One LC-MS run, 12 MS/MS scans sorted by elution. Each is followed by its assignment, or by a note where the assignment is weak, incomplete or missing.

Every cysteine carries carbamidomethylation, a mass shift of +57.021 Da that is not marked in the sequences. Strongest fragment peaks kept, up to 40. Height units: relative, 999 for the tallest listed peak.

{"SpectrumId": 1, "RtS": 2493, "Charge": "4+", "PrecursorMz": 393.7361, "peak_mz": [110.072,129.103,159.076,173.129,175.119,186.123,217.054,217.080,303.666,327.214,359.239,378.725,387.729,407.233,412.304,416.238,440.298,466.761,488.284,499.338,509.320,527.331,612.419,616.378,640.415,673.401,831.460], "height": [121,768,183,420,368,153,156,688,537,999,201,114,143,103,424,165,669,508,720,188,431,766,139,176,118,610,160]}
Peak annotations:
- y1, 175.119
- y3, 359.239
- y4, 488.284
- y5, 616.378
- y6, 673.401
- y7++, 387.729
- y8, 831.460
- y8++, 416.238
- y9++, 466.761
- b3, 327.214
- b4, 440.298
- b5, 527.331
- b6, 640.415
- y7-H2O++, 378.725
- y8-H2O++, 407.233
- b5-H2O, 509.320
- a4, 412.304
- a5, 499.338
- a6, 612.419
- TG internal, 159.076
- GK internal, 186.123
Best candidate: RLGLSLTGTGKELAR (confidence 0.99)

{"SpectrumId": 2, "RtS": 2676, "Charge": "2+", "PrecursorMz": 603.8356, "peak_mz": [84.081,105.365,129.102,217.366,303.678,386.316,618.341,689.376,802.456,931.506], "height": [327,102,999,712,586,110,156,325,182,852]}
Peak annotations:
- y5, 618.341
- y6, 689.376
- y7, 802.456
- y8, 931.506
- immonium K-NH3, 84.081
Best candidate: FKELAIAQMR (confidence 0.90)

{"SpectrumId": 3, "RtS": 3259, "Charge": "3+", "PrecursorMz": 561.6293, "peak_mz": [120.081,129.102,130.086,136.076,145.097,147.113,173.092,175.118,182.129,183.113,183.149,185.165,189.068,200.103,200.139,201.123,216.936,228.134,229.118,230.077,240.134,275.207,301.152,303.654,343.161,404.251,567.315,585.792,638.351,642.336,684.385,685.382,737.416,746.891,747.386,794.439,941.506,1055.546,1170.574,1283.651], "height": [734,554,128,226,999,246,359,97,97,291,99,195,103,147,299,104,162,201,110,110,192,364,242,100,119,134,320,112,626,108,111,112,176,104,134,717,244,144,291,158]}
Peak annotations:
- y1, 147.113
- y2, 275.207
- y3, 404.251
- y4, 567.315
- y5, 638.351
- y6, 737.416
- y7, 794.439
- y8, 941.506
- y9, 1055.546
- y10, 1170.574
- y10++, 585.792
- y11, 1283.651
- y11++, 642.336
- b2, 173.092
- b3, 301.152
- y1-H2O, 129.102
- y1-NH3, 130.086
- y13-H2O++, 746.891
- y13-NH3++, 747.386
- a2, 145.097
- AQ internal, 200.103
- QV-CO internal, 200.139
- LD-CO internal, 201.123
- QV internal, 228.134
- LD internal, 229.118
- DN internal, 230.077
- LDN internal, 343.161
- immonium F, 120.081
- immonium Y, 136.076
Best candidate: TAQVLDNFGVAYEKK (confidence 0.99)

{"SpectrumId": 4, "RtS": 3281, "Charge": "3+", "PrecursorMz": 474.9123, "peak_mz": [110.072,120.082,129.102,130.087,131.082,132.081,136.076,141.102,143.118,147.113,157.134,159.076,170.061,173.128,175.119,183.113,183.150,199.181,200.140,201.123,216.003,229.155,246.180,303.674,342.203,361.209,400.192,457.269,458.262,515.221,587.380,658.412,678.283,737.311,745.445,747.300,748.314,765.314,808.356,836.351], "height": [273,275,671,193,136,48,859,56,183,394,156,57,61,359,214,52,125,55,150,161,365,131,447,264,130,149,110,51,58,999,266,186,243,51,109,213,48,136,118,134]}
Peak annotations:
- y1, 147.113
- y2, 246.180
- y3, 361.209
- y5, 587.380
- y6, 658.412
- y7, 745.445
- b3, 400.192
- b4, 515.221
- b5, 678.283
- b6, 765.314
- b7, 836.351
- y1-H2O, 129.102
- y1-NH3, 130.087
- y2-NH3, 229.155
- y4-NH3, 457.269
- b6-H2O, 747.300
- a7, 808.356
- SA-CO internal, 131.082
- SA internal, 159.076
- LLD internal, 342.203
- immonium Y, 136.076
Best candidate: RNEDYSALLDVK (confidence 0.99)

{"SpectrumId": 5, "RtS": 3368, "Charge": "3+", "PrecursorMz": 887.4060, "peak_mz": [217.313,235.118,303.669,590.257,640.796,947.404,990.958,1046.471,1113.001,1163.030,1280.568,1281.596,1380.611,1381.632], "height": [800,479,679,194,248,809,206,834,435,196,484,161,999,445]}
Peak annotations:
- y5, 590.257
- y8, 947.404
- y9, 1046.471
- y11, 1280.568
- y11++, 640.796
- y17++, 990.958
- y21++, 1163.030
- b13, 1380.611
- PH internal, 235.118
Best candidate: STFTGADNIAMRDPHVIEDENGDR (confidence 0.90)

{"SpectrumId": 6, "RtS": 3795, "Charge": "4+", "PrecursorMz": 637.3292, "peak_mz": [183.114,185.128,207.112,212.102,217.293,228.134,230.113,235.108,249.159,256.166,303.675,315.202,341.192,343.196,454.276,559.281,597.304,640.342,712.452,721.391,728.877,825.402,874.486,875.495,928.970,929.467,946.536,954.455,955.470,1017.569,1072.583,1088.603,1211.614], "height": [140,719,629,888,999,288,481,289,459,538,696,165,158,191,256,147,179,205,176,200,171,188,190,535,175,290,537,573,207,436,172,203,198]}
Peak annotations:
- y3, 341.192
- y4, 454.276
- y6, 640.342
- y9, 954.455
- y13++, 728.877
- y17++, 928.970
- b3, 230.113
- b4, 343.196
- y11-NH3++, 597.304
- b3-H2O, 212.102
- b6-H2O, 559.281
- a4, 315.202
- AIA internal, 256.166
- y17++ iso1, 929.467
Best candidate: ASAIAYINANTFVQKENAGEIGHK (confidence 0.90)

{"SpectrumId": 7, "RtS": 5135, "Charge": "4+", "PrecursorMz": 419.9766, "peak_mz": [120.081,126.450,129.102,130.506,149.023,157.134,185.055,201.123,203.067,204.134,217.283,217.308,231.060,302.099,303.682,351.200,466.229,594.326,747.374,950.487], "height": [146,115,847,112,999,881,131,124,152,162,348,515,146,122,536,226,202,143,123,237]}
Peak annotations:
- y2, 204.134
- y3, 351.200
- y4, 466.229
- y5, 594.326
- y8, 950.487
- y1-H2O, 129.102
- a2, 157.134
- DDA internal, 302.099
- immonium F, 120.081
Best candidate: ALDDALKNIEKDFGK (confidence 0.90)

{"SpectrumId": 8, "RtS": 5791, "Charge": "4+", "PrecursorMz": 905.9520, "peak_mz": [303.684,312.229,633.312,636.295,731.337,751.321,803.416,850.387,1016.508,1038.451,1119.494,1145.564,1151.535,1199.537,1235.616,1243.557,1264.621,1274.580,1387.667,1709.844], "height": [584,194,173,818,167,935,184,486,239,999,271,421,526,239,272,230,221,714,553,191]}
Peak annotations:
- y6, 636.295
- y7, 751.321
- y8, 850.387
- y10, 1038.451
- y11, 1151.535
- y12, 1264.621
Best candidate: TFKDYGTGSGKDVIADEKPFSILLMGVDTGSSER (confidence 0.60)

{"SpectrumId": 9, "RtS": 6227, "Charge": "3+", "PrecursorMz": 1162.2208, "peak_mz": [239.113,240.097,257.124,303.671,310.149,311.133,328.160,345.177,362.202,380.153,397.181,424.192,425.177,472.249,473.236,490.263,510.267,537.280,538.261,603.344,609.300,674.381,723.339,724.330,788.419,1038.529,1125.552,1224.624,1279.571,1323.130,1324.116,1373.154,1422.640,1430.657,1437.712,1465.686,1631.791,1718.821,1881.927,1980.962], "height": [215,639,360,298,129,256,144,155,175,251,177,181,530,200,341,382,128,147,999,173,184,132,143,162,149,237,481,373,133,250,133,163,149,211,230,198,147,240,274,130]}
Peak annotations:
- y3, 362.202
- y4, 490.263
- y5, 603.344
- y6, 674.381
- y7, 788.419
- y9, 1038.529
- y10, 1125.552
- y11, 1224.624
- y13, 1437.712
- y15, 1631.791
- y16, 1718.821
- y17, 1881.927
- y18, 1980.962
- y24++, 1323.130
- y27++, 1465.686
- b2, 257.124
- b3, 328.160
- y3-NH3, 345.177
- y4-H2O, 472.249
- y4-NH3, 473.236
- b2-H2O, 239.113
- b2-NH3, 240.097
- b3-H2O, 310.149
- b3-NH3, 311.133
- b4-H2O, 424.192
- b4-NH3, 425.177
- b5-H2O, 537.280
- b5-NH3, 538.261
- b6-NH3, 609.300
- b7-H2O, 723.339
- b7-NH3, 724.330
Best candidate: QQANLADVSGYVEEVYSGHNVVSSYNAIQQSK (confidence 0.99)

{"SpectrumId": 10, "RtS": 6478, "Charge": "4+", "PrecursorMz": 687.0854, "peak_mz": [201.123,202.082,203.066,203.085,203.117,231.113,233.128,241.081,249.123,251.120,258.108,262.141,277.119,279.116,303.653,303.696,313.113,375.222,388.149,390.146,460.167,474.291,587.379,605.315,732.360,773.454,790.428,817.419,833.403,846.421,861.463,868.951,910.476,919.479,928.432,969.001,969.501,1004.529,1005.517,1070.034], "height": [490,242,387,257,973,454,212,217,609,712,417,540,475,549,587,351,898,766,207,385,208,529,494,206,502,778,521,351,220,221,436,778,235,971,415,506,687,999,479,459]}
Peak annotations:
- y2, 262.141
- y3, 375.222
- y4, 474.291
- y5, 587.379
- y6, 773.454
- y14++, 868.951
- y15++, 919.479
- y16++, 969.001
- y17++, 1004.529
- y18++, 1070.034
- b2, 203.066
- b4, 460.167
- y15-H2O++, 910.476
- b3-H2O, 313.113
- VT internal, 201.123
- MA internal, 203.085
- EF-CO internal, 249.123
- FM-CO internal, 251.120
- QE internal, 258.108
- EF internal, 277.119
- FM internal, 279.116
- y16++ iso1, 969.501
Best candidate: DSQEFMAVTPDRTDLEHWLVLDK (confidence 0.99)

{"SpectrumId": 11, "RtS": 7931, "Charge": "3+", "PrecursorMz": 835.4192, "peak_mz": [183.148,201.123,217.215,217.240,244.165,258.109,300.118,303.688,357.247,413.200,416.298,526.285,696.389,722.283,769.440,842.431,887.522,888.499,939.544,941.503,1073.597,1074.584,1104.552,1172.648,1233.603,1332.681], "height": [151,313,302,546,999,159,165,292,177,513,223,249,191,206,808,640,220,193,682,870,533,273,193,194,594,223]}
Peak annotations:
- y2, 244.165
- y3, 357.247
- y7, 769.440
- y9, 939.544
- b7, 722.283
- PDS internal, 300.118
- LPDS internal, 413.200
- PDSII internal, 526.285
Best candidate: GMESLGM[Oxidation]ICSLQELGLPDSIIPK (confidence 0.30); alternatively GM[Oxidation]ESLGMICSLQELGLPDSIIPK (confidence 0.30)

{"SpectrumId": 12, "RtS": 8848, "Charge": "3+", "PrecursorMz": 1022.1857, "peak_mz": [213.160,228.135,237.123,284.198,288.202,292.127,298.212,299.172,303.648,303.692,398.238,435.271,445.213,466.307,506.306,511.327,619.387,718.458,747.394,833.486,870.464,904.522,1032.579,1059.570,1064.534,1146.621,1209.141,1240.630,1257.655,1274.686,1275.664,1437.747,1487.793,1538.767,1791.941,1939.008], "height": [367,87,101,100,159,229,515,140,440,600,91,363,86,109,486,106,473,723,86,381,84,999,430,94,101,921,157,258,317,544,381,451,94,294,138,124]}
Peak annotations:
- y2, 288.202
- y3, 435.271
- y4, 506.306
- y5, 619.387
- y6, 718.458
- y7, 833.486
- y8, 904.522
- y9, 1032.579
- y10, 1146.621
- y11, 1274.686
- y12, 1437.747
- b2, 213.160
- b3, 284.198
- b4, 398.238
- b5, 511.327
- b9, 1064.534
- y11-NH3, 1257.655
- NL internal, 228.135
- YQ internal, 292.127
- ANL internal, 299.172
Best candidate: LVANLYQFDFDSLTYQNQADVLAFIR (confidence 0.99)
Likely co-fragmented peptide: AIIVADPGM[Oxidation]LQFGFVDTVLAQLSLRDEK [z=3] - b3 298.212, y6 747.394, y9 1059.570, y13 1487.793

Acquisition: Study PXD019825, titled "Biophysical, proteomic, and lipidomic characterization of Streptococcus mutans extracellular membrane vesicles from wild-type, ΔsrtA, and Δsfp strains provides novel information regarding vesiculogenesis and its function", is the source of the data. Sample: Streptococcus mutans serotype C. The sample: material: cytoplasmic membrane; medium: Terleckyj defined medium; genotype: wild type. Enzyme: trypsin. The experiment used Q Exactive HF as its mass spectrometer.